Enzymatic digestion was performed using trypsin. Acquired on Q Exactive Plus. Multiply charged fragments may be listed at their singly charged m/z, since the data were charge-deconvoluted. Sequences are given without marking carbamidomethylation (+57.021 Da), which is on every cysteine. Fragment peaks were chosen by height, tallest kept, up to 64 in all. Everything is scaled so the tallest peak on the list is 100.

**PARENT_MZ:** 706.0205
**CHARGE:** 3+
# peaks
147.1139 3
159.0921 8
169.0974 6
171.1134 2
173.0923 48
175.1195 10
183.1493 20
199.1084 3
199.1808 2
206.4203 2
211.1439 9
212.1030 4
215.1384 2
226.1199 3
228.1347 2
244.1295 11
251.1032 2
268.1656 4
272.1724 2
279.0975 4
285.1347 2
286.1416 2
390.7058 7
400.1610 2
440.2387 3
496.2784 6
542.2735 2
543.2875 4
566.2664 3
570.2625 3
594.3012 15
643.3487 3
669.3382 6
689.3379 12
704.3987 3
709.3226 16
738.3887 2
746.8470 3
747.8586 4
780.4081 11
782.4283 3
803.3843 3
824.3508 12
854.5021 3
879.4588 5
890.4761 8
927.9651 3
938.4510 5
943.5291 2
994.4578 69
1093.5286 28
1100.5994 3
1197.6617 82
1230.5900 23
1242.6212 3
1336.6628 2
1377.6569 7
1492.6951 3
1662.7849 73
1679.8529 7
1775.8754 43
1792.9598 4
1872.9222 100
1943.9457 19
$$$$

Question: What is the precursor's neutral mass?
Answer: Result 2115.040 Da; calc: (m/z − 1.00728) × 3.

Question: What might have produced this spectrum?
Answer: TAAPLGLDFHVGLDDSQFGR
Confidence: 0.99
Competing matches: none

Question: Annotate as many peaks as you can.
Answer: 175.1195 is y1 +R; 594.3012 is y5; 709.3226 is y6 +D; 824.3508 is y7 +D; 994.4578 is y9 +GL; 1093.5286 is y10 +V; 1230.5900 is y11 +H; 1377.6569 is y12 +F; 689.3379 is y12²⁺; 1492.6951 is y13 +D; 746.8470 is y13²⁺; 803.3843 is y14²⁺ +L; 1662.7849 is y15 +G; 1775.8754 is y16 +L; 1872.9222 is y17 +P; 1943.9457 is y18 +A; 173.0923 is b2 +TA; 244.1295 is b3 +A; 927.9651 is y17-H2O²⁺; 226.1199 is b3-H2O; 169.0974 is int. AP; 171.1134 is int. LG; 183.1493 is int. PL-CO; 211.1439 is int. PL; 268.1656 is int. PLG; 285.1347 is int. FH; 286.1416 is int. GLD; 400.1610 is int. DFH; 496.2784 is int. PLGLD; 643.3487 is int. PLGLDF

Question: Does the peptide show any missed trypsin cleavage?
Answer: Zero.

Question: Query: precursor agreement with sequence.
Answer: The mass error is +0.5 ppm, as the calculated m/z is 706.0201.

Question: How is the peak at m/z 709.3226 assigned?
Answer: Peak at m/z 709.3226, assigned y6: the last 6 residues (DSQFGR), charge 1+.

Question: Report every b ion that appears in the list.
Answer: b2 and b3.